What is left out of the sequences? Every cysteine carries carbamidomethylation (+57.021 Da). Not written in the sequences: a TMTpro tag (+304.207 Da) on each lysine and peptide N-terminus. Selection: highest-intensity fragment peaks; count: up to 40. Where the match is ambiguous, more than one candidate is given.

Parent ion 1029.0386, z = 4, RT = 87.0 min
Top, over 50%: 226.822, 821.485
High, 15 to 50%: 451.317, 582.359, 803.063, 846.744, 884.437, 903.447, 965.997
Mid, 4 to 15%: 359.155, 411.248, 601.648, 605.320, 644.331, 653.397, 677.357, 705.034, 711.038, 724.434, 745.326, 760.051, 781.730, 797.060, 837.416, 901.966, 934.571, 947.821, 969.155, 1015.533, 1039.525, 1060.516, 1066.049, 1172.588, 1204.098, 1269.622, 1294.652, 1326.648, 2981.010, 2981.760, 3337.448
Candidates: {"AGGDHGNKGEEAAQVTM(ox)EMIGLTQEIPAAMK": "85%", "AGGDHGNKGEEAAQVTMEM(ox)IGLTQEIPAAMK": "15%"}
The doubt is over which residue is modified.
Modified residues: oxidation on M17; Calculated mass: 4112.1162 Da; Precursor mass error: +2.2 ppm; Bonds covered: 16 of 30; Source protein: 6,7-dimethyl-8-ribityllumazine synthase (ribH, P61720); Protein positions: 116-146; Protein's organism: Bdellovibrio bacteriovorus; Observed mass: 4112.125 Da
Peak assignments for the leading candidate:
- 359.155: int(TQE)
- 411.248: y5 2+
- 451.317: y1
- 582.359: y2
- 601.648: b13 3+
- 605.320: b4
- 644.331: b14 3+
- 653.397: y3
- 677.357: b15 3+
- 711.038: b16 3+
- 724.434: y4
- 760.051: b17 3+
- 803.063: b18 3+
- 821.485: y5
- 846.744: b19 3+
- 884.437: b20 3+
- 901.966: b13 2+
- 903.447: b21 3+
- 934.571: y6
- 965.997: b14 2+
- 1015.533: b15 2+
- 1060.516: b25 3+
- 1066.049: b16 2+
- 1204.098: b18 2+
- 1269.622: b19 2+

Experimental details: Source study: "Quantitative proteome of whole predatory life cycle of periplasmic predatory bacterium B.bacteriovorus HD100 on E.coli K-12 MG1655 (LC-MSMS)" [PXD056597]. The biological source of the sample is Bdellovibrio bacteriovorus HD100. Sample conditions: strain: HD100 and K-12 MG1655; material: cell pellet; genotype: wild type; medium: Ca/HEPES buffer. Digestion protease: trypsin. The instrument was Orbitrap Fusion Lumos.